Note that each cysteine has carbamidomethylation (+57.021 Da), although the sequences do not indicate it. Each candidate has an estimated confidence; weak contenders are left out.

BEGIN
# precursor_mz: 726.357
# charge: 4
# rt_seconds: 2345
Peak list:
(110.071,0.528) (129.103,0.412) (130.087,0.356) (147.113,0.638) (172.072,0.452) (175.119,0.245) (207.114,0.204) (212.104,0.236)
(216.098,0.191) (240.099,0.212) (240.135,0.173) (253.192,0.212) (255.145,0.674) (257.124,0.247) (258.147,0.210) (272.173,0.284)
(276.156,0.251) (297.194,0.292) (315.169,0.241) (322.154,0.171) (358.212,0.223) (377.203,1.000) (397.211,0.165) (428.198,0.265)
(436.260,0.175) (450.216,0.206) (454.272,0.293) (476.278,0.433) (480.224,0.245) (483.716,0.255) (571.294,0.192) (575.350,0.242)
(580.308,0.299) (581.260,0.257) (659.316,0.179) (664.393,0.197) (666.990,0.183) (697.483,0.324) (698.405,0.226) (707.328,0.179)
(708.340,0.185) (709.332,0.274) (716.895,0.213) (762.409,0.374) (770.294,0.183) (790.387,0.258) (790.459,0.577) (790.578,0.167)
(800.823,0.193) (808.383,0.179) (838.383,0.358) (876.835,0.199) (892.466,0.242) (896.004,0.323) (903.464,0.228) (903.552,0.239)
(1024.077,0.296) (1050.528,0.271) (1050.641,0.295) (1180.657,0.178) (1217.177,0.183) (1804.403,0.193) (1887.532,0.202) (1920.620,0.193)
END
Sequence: MPSHQGAEQQQQQHHVFISQVVTEK selected as M+1 85% / anything else 15%
Molecular formula: C124H193N39O40S
Calculated monoisotopic mass: 2900.3988 Da
Bond coverage: 8 of 24
From protein: Protein transport protein Sec31A (SEC31A, O94979)
Protein positions: 412-436
Neutral mass: 2901.399 Da (M+1 peak)
Annotation: 110.071 = H immonium | 129.103 = y_1-H2O | 130.087 = y_1-NH3 | 147.113 = y_1 | 258.147 = y_2-H2O | 276.156 = y_2 | 315.169 = SQV internal | 322.154 = PSH internal | 377.203 = y_3 | 450.216 = PSHQ internal | 476.278 = y_4 | 483.716 = b_9^2 | 575.350 = y_5 | 581.260 = b_5 | 666.990 = b_17^3

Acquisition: organism=Homo sapiens. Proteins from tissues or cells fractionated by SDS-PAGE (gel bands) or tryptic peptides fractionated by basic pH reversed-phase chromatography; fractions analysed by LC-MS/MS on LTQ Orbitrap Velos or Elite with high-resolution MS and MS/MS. Conditions of this sample: clinical group: histologically normal; time: adult; material: colon; extract: SDS-PAGE gel protein fractionation; method: gel fractionation, LTQ Orbitrap Elite; fraction: 09. Peptides were produced with trypsin as the protease. Fragmentation technique: HCD.